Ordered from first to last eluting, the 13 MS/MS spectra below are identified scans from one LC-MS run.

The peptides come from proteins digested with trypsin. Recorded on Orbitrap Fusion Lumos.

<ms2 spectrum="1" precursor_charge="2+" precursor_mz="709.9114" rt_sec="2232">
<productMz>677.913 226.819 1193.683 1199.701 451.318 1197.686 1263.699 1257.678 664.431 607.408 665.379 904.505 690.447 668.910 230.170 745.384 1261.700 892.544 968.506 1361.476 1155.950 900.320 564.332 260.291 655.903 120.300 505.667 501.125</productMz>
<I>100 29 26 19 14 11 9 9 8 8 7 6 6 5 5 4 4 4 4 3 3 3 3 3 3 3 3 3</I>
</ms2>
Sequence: (+304.21)-GTTTM(+15.99)GVK(+304.21)
How sure: probable, 90%
Theoretical neutral mass: 1417.8096 Da; Precursor mass error: -1.0 ppm; Bond coverage: 4 of 7; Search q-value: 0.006
Marked peaks: y1 (451.318); b3 (564.332); y3 (607.408); b4 (665.379); precursor-64^2 (677.913); y4-64 (690.447); y6-64 (892.544); b7-64 (904.505); b7 (968.506)

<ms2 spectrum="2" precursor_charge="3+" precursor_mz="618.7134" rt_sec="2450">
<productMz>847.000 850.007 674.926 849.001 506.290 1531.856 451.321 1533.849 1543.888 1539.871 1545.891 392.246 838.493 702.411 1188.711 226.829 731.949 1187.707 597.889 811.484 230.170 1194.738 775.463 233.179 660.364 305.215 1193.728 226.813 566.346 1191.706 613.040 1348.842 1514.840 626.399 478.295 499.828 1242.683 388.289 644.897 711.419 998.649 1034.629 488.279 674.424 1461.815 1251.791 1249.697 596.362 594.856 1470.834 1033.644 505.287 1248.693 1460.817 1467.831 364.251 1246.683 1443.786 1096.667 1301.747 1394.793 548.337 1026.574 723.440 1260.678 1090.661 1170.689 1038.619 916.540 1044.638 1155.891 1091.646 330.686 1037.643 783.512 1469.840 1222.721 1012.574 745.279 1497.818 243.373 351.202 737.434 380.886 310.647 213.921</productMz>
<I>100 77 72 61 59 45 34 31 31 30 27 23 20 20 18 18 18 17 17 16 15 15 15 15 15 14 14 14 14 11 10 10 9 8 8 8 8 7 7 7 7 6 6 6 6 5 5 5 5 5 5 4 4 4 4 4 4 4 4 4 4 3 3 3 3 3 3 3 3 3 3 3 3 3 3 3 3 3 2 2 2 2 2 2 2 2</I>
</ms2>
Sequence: (+304.21)-SNPGPVK(+304.21)DK(+304.21)
How sure: secure, 99%
Theoretical neutral mass: 1853.1192 Da; Precursor mass error: -0.5 ppm; Bond coverage: 7 of 8; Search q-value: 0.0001
Marked peaks: tag ion (305.215); int(PGPV) (351.202); a1 (364.251); b1 (392.246); y1 (451.321); a2 (478.295); b2-18 (488.279); y3^2 (499.828); b2 (506.290); y2-18 (548.337); y2 (566.346); y5^2 (597.889); precursor-17^3 (613.040); y6^2 (626.399); b7^2 (644.897); b4 (660.364); y7^2 (674.926); b8^2 (702.411); y8-17^2 (723.440); y8^2 (731.949); y3 (998.649); y6 (1251.791); y7 (1348.842)

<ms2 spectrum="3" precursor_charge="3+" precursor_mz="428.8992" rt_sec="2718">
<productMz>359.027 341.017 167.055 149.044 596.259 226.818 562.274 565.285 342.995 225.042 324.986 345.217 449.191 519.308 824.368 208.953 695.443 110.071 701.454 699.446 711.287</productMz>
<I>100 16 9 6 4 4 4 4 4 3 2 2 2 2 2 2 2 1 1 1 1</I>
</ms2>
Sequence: (+304.21)-RLDFGGC(+57.02)R
How sure: probable, 90%
Theoretical neutral mass: 1283.6729 Da; Precursor mass error: +2.2 ppm; Bond coverage: 4 of 7; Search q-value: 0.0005
Marked peaks: b3^2 (345.217); y4 (449.191); y5 (596.259); y6 (711.287); y7 (824.368)

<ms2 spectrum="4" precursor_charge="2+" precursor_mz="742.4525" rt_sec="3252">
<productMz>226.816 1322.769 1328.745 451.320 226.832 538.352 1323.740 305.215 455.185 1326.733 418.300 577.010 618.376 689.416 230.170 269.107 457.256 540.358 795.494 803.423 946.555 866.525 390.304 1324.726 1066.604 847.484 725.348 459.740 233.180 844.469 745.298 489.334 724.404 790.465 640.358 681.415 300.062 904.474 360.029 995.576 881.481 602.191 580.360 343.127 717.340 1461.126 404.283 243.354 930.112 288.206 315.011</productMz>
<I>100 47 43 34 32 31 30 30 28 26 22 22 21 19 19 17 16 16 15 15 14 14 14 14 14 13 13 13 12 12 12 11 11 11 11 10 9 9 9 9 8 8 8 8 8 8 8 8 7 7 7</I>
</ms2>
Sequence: (+304.21)-LAEATGVSK(+304.21)
How sure: secure, 99%
Theoretical neutral mass: 1482.8903 Da; Precursor mass error: +0.1 ppm; Bond coverage: 8 of 8; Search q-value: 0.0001
Marked peaks: tag ion (305.215); a1 (390.304); b1 (418.300); y1 (451.320); b2 (489.334); y2 (538.352); b3 (618.376); b4 (689.416); b5 (790.465); y5 (795.494); b6 (847.484); y6 (866.525); b7 (946.555); y7 (995.576); y8 (1066.604)

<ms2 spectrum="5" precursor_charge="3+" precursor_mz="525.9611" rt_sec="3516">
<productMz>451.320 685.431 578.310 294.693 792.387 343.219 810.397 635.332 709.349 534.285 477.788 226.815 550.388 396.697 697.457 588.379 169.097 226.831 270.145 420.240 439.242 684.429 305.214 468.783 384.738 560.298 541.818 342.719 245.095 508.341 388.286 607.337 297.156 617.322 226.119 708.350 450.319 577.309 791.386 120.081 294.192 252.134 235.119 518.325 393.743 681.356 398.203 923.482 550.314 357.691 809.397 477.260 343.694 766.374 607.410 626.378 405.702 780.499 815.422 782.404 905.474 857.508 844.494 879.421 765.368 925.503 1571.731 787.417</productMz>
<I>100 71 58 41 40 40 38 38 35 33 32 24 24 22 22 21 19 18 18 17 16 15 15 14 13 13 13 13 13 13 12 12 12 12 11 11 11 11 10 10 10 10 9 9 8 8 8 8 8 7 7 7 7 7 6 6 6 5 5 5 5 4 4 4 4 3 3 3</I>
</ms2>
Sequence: (+304.21)-DNTPM(+15.99)FVK(+304.21)
How sure: secure, 99%
Theoretical neutral mass: 1574.8624 Da; Precursor mass error: -0.6 ppm; Bond coverage: 7 of 7; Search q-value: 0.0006
Marked peaks: immonium F (120.081); tag ion (305.214); b1 (420.240); y1 (451.320); b2 (534.285); y2 (550.388); a3 (607.337); b3-18 (617.322); b3 (635.332); y3 (697.457); y4-64 (780.499); b5-64 (815.422); y4 (844.494); b5 (879.421)
Likely co-fragmented peptide: (+304.21)-DGTMTLVGAPATPHK(+304.21), charge 4, m/z 526.80; its peaks: b2 (477.260); b3 (578.310); y2 (588.379); y3 (685.431); b4 (709.349); b5 (810.397); b6 (923.482)

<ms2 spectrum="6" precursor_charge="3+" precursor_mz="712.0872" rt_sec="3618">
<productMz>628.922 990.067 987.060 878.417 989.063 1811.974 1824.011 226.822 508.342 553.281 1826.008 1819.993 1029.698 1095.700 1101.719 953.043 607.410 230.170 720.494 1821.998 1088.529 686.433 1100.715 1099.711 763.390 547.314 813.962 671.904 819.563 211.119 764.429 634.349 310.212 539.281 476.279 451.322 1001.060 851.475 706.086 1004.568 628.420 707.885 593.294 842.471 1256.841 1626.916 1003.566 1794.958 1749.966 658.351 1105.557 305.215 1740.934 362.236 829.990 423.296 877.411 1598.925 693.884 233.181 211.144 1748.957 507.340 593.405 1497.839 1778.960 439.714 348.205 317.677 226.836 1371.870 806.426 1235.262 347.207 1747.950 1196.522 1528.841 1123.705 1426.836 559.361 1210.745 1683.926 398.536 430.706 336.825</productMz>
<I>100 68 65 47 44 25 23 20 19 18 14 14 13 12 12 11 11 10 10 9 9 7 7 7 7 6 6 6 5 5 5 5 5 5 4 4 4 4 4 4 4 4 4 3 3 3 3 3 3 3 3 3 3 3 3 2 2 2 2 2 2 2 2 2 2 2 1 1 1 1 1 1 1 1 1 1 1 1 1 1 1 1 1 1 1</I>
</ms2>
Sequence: (+304.21)-GNASEDARPIVLVGK(+304.21)
How sure: secure, 99%
Theoretical neutral mass: 2133.2403 Da; Precursor mass error: -0.2 ppm; Bond coverage: 13 of 14; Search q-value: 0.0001
Marked peaks: int(PI) (211.144); tag ion (305.215); int(PIV) (310.212); b1 (362.236); int(PIVL) (423.296); y1 (451.322); b2 (476.279); y2 (508.342); b3 (547.314); b8^2 (553.281); b9-17^2 (593.294); y8^2 (593.405); y3 (607.410); y9^2 (628.922); b4 (634.349); b10^2 (658.351); y10^2 (686.433); precursor-18^3 (706.086); b11^2 (707.885); y4 (720.494); b5 (763.390); b12^2 (764.429); b13^2 (813.962); y5 (819.563); y13^2 (829.990); b14^2 (842.471); b6 (878.417); y7 (1029.698); b8-17 (1088.529); b8 (1105.557); y9 (1256.841); y10 (1371.870); a13 (1598.925); b13 (1626.916); b14 (1683.926)

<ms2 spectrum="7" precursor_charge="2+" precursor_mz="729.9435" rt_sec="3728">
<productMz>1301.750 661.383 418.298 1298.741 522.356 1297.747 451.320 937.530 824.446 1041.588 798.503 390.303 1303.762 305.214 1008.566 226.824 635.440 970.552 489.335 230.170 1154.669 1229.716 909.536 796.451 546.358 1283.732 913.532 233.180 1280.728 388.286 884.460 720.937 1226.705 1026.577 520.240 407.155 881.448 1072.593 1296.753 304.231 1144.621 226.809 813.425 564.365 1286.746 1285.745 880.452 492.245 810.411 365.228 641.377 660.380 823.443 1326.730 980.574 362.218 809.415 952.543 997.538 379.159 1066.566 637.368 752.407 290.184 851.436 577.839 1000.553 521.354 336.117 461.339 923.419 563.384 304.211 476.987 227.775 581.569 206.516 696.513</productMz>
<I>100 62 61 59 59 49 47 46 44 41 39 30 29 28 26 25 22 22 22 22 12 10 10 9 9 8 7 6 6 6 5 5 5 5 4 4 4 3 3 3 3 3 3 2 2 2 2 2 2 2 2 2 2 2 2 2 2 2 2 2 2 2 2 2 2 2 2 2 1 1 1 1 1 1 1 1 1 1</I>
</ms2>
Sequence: (+304.21)-IAGDYIAK(+304.21)
How sure: secure, 99%
Theoretical neutral mass: 1457.8739 Da; Precursor mass error: -1.0 ppm; Bond coverage: 7 of 7; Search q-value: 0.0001
Marked peaks: tag ion (305.214); int(GDY) (336.117); a1 (390.303); int(AGDY) (407.155); b1 (418.298); y1 (451.320); a2 (461.339); b2 (489.335); y2 (522.356); b3 (546.358); y3 (635.440); b4 (661.383); precursor-18^2 (720.937); a5 (796.451); y4 (798.503); b5 (824.446); a6 (909.536); y5 (913.532); b6 (937.530); y6-18 (952.543); y6 (970.552); a7 (980.574); b7 (1008.566); y7 (1041.588)

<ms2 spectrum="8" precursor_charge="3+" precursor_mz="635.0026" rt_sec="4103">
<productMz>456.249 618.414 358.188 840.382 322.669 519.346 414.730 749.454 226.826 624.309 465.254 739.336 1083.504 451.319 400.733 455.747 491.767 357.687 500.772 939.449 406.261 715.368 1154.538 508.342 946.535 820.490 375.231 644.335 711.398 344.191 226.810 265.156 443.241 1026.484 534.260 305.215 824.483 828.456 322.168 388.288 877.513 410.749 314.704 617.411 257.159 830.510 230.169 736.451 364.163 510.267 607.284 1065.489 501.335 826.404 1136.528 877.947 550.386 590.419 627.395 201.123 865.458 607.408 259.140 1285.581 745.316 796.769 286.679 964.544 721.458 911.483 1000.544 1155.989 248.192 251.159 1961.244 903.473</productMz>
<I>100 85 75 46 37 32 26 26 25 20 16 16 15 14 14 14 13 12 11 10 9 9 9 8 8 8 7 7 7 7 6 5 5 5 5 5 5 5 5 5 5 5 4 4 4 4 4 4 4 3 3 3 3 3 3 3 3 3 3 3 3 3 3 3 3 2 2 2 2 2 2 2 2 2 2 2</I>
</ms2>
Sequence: (+304.21)-TIVMAGSVTDNFSTR
How sure: secure, 99%
Theoretical neutral mass: 1901.9842 Da; Precursor mass error: +1.0 ppm; Bond coverage: 11 of 14; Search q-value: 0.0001
Marked peaks: y2-17 (259.140); tag ion (305.215); b1 (406.261); b2-18 (501.335); y4 (510.267); b2 (519.346); a3 (590.419); y5-17 (607.284); b3 (618.414); y5 (624.309); a4 (721.458); y6 (739.336); b4 (749.454); b5 (820.490); y7 (840.382); b6 (877.513); y8 (939.449); b7-18 (946.535); b7 (964.544); y9 (1026.484); y10-18 (1065.489); y10 (1083.504); y11-18 (1136.528); y11 (1154.538); y12 (1285.581)

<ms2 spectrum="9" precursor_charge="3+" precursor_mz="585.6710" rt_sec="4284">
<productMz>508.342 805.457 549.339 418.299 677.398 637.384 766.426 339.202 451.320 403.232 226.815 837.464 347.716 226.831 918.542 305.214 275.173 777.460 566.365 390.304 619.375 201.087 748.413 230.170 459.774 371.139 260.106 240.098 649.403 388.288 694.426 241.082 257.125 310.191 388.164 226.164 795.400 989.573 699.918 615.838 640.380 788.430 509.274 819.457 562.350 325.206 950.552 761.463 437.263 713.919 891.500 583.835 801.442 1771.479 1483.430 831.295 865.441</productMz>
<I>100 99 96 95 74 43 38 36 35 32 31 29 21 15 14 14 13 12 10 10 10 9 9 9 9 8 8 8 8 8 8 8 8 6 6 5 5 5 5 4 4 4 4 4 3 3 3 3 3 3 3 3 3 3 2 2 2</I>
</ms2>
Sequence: (+304.21)-IMQQLAEEGK(+304.21)
How sure: secure, 99%
Theoretical neutral mass: 1753.9894 Da; Precursor mass error: +1.0 ppm; Bond coverage: 9 of 9; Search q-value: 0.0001
Marked peaks: int(AE) (201.087); y1^2 (226.164); int(QQ) (257.125); int(MQ) (260.106); tag ion (305.214); y3-18^2 (310.191); int(MQQ) (388.164); a1 (390.304); b1 (418.299); y1 (451.320); y2 (508.342); b2 (549.339); y3-18 (619.375); y3 (637.384); a3 (649.403); b3 (677.398); y4-18 (748.413); y4 (766.426); a4 (777.460); b4-17 (788.430); b4 (805.457); y5-18 (819.457); y5 (837.464); b5 (918.542); y6 (950.552); b6 (989.573)

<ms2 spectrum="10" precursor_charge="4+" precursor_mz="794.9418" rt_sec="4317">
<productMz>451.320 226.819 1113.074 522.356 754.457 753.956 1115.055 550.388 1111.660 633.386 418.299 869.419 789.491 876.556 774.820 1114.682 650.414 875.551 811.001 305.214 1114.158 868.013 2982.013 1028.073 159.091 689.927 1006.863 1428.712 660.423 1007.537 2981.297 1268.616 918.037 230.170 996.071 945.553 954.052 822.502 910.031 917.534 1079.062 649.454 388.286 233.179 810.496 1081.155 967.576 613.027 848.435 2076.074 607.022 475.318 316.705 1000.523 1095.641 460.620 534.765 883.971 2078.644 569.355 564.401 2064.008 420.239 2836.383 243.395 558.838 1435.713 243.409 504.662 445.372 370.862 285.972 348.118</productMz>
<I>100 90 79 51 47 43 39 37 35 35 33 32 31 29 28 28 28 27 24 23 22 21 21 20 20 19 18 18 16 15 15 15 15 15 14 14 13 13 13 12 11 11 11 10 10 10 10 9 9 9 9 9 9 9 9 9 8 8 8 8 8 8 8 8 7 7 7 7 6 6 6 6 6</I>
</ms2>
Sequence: (+304.21)-GIK(+304.21)TEQLQLDTAM(+15.99)WDTAQAK(+304.21)
How sure: secure, 98%
Theoretical neutral mass: 3175.7369 Da; Precursor mass error: +0.4 ppm; Bond coverage: 12 of 19; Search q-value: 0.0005
Marked peaks: immonium W (159.091); tag ion (305.214); y1 (451.320); b2 (475.318); y2 (522.356); b5^2 (569.355); b6^2 (633.386); y3 (650.414); b7^2 (689.927); b8^2 (753.956); b8^2 13C (754.457); b9^2 (810.496); y5 (822.502); b10^2 (868.013); b11-17^2 (910.031); b12-17^2 (945.553); b12^2 (954.052)

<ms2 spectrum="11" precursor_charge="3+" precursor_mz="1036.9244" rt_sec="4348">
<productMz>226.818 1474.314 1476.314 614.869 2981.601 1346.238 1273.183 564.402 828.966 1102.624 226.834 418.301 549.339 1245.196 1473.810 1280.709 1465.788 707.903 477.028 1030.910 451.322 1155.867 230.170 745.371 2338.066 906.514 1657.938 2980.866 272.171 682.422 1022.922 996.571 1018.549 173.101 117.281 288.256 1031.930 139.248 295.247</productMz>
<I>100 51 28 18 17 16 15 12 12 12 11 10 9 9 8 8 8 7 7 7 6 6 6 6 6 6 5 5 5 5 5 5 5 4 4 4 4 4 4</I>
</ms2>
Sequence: (+304.21)-IMAGIDK(+304.21)DIEGEARPQPDIK(+304.21)
How sure: probable, 90%
Theoretical neutral mass: 3107.7471 Da; Precursor mass error: +1.4 ppm; Bond coverage: 9 of 19; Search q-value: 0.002
Marked peaks: b1 (418.301); y1 (451.322); b2 (549.339); y2 (564.402); y8^2 (614.869); y10^2 (707.903); y12^2 (828.966); precursor-18^3 (1030.910); y14^2 (1102.624); y17^2 (1245.196); b18^2 (1273.183); y18^2 (1280.709); y19^2 (1346.238)

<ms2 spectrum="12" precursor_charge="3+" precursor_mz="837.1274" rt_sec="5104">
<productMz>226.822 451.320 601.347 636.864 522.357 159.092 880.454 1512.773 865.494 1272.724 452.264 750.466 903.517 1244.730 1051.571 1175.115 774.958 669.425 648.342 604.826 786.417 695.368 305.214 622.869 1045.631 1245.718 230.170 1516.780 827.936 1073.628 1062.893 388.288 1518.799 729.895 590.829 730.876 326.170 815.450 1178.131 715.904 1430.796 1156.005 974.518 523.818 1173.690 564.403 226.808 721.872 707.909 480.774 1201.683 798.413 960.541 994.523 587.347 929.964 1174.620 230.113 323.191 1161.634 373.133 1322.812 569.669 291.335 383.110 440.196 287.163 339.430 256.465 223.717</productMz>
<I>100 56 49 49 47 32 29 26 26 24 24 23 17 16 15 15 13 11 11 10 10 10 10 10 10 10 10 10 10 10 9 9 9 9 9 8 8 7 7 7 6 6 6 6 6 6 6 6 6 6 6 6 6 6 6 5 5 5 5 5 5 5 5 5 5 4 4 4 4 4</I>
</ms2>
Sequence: (+304.21)-RVEVDGIQAWWDLDAK(+304.21)
How sure: secure, 99%
Theoretical neutral mass: 2508.3622 Da; Precursor mass error: -0.7 ppm; Bond coverage: 10 of 15; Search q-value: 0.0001
Marked peaks: immonium W (159.092); tag ion (305.214); y1 (451.320); b5^2 (452.264); b6^2 (480.774); y2 (522.357); b8^2 (601.347); b9^2 (636.864); b10^2 (729.895); y4 (750.466); y5 (865.494); b12^2 (880.454); b5 (903.517); b6 (960.541); a7 (1045.631); y6 (1051.571); b7 (1073.628); a8 (1173.690); b8 (1201.683); a9 (1244.730); b9 (1272.724)

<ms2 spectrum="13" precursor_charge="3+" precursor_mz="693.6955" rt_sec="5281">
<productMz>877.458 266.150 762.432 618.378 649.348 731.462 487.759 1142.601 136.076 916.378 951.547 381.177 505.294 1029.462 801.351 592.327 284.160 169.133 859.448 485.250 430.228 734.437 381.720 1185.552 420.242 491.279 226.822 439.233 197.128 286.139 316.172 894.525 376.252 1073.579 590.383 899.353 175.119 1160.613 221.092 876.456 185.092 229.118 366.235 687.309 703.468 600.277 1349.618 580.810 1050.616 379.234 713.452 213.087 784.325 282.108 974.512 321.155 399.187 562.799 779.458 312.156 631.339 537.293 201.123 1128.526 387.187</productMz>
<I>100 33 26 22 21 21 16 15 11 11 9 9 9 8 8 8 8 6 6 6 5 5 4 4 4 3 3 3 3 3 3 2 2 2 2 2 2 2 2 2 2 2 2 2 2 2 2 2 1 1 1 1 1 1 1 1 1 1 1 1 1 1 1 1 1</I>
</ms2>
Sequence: (+304.21)-AELLYGVIDNSDFYR
How sure: secure, 99%
Theoretical neutral mass: 2078.0645 Da; Precursor mass error: +0.1 ppm; Bond coverage: 13 of 14; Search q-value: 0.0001
Marked peaks: immonium Y (136.076); y1 (175.119); y2-17 (321.155); b1 (376.252); y3 (485.250); b2 (505.294); a3 (590.383); y4 (600.277); b3 (618.378); y5 (687.309); a4 (703.468); b4-18 (713.452); b4 (731.462); y6-17 (784.325); y6 (801.351); b5 (894.525); y7-17 (899.353); y7 (916.378); b6 (951.547); y8 (1029.462); b7 (1050.616); y9 (1128.526); y10 (1185.552)